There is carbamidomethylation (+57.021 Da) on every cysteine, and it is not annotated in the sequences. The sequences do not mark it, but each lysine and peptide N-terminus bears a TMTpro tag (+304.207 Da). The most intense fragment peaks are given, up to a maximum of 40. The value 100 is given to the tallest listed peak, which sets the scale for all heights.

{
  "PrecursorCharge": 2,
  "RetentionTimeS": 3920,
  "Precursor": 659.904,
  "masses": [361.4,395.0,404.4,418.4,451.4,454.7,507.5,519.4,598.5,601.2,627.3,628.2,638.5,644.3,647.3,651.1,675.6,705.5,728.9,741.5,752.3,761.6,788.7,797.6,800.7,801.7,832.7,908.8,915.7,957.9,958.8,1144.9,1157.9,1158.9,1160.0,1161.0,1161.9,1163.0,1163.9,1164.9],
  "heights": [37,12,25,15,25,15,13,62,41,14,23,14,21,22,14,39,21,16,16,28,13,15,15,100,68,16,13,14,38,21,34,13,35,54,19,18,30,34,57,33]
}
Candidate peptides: {"VDGVIATAIR": "firm"}
Elemental formula: C52[13C]7H104N14[15N]2O17
Calculated monoisotopic mass: 1317.7941 Da
Matched intensity: 29%
Bonds covered: 5 of 9
Protein's organism: Homo sapiens
Order taken from the database: G3-V4, A6-I9
Annotated peaks:
* 404.4 = b_1
* 519.4 = b_2
* 644.3 = y_6
* 651.1 = precursor-H2O++
* 675.6 = b_4
* 788.7 = b_5
* 800.7 = y_8
* 801.7 = y_8 isotope
* 915.7 = y_9
* 1144.9 = b_9

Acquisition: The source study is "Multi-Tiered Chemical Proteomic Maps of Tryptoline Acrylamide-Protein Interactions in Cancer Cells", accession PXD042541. The biological source of the sample is Homo sapiens. Proteolysis was carried out with trypsin. Fragmentation was carried out by CID. The fragment scans are low resolution (about ±0.5 m/z).